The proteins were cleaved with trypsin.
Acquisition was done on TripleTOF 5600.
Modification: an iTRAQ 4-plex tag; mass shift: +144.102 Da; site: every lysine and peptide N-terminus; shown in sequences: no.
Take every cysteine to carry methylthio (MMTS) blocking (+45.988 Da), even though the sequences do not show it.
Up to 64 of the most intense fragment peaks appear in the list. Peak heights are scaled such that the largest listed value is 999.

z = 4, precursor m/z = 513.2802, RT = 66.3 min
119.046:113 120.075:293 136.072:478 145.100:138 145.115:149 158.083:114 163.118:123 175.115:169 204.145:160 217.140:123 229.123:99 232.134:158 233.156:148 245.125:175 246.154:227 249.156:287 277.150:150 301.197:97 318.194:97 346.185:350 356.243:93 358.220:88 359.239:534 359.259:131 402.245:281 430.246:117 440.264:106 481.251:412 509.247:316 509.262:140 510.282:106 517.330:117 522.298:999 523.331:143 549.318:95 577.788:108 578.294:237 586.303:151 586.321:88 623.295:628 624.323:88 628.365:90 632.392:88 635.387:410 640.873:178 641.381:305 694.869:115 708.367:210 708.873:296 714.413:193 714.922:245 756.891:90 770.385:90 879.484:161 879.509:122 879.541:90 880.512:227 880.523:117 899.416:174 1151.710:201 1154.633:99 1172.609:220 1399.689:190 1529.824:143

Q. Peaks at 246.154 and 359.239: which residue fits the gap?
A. The gap comes to 113.085. The residue that fits is leucine or isoleucine (L/I), residue mass 113.084.

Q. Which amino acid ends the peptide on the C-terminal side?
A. Arginine (R)

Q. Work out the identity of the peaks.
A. 246.154 -> y2; 359.239 -> y3; 522.298 -> y4; 635.387 -> y5; 318.194 -> y5^2; 879.509 -> y7; 440.264 -> y7^2; 1151.710 -> y8; 640.873 -> y9^2; 714.413 -> y10^2; 346.185 -> b2; 509.247 -> b3; 623.295 -> b4; 899.416 -> b6; 586.303 -> b7^2; 708.367 -> b9^2; 577.788 -> b7-NH3^2; 204.145 -> a1; 481.251 -> a3; 402.245 -> EK internal; 549.318 -> FEK internal; 708.873 -> b9^2 13C

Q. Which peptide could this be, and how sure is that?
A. SNYNFEKPFLYLAR, 99%

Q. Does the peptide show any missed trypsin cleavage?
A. None present.

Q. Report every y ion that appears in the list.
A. y2, y3, y4, y5, y7, y8, y9 and y10.

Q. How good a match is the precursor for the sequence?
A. Computed m/z 513.2805, giving -0.5 ppm error.